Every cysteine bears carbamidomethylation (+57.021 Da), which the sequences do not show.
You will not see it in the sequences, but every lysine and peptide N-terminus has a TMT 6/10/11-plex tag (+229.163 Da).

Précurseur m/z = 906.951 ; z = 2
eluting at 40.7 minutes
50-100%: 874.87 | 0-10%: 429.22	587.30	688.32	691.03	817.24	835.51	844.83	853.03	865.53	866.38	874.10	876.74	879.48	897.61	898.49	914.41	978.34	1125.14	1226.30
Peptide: AQSSCCHFMVK, 60% or something else, 40%
Neutral mass: 1811.887 Da
Peak assignments: -

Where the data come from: Sample species: Homo sapiens. Conditions of this sample: run type: fraction series; material: hiPSC-derived pancreatic endocrine cells and adult pancreatic islets (mixed in TMT pool); extract: basic pH reversed-phase peptide fraction. Digestion protease: trypsin. For these measurements the instrument was Orbitrap Fusion and fragmentation was done by CID. Fragment tolerance: 0.5 m/z.